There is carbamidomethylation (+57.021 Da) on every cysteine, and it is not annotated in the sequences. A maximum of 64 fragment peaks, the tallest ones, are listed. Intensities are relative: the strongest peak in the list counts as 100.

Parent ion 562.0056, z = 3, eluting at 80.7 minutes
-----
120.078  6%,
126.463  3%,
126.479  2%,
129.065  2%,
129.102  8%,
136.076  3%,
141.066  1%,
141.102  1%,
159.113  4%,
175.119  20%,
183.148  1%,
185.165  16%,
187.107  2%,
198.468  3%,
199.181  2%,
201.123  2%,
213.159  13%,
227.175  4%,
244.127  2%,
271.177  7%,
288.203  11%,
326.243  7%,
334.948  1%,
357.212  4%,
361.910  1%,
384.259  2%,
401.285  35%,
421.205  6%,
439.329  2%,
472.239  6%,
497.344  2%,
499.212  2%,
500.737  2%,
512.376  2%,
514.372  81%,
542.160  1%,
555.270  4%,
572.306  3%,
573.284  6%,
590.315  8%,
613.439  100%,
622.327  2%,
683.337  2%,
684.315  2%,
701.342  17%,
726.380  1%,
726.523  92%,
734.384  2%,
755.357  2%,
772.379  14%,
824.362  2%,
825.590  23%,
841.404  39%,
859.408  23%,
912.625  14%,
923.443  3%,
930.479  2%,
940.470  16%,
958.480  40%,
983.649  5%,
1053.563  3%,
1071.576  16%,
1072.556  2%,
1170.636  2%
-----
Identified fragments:
  613.439 y5
  726.523 y6
  514.372 y4
  958.480 b9
  841.404 b8-18
  401.285 y3
  825.590 y7
  859.408 b8
  175.119 y1
  701.342 b6
  1071.576 b10
  940.470 b9-18
  185.165 VI-28 internal
  772.379 b7
  912.625 y8
  213.159 VI internal
  288.203 y2
  271.177 y2-17
  326.243 IVL internal
  573.284 b5
  421.205 b8-18^2+
  472.239 b4
  983.649 y9
  555.270 b5-18
  357.212 b3
  227.175 LL internal
  159.113 SV-28 internal
  1053.563 b10-18
  1170.636 b11
  199.181 LL-28 internal
  684.315 b6-17
  497.344 y4-17
  439.329 IVLL internal
  755.357 b7-17
  683.337 b6-18
  384.259 y3-17
  187.107 SV internal
  244.127 b2
Potential peptides:
1. KDIDTQASVIVLLLR, near certain
PTMs: none | Formula: C75H134N20O23 | Calculated mass: 1682.9931 Da | Share of listed intensity explained: 91% | Bond coverage: 13 of 14 | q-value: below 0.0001 | Neutral mass: 1682.995 Da

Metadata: Source organism: Sordaria macrospora. Conditions of this sample: strain: R19027 (wild type); genotype: wild type; genome: PRJNA391581; material: mycelium; time: 7 days; medium: BMM liquid medium; method: trypsin digestion, pH 8. The protease used was trypsin.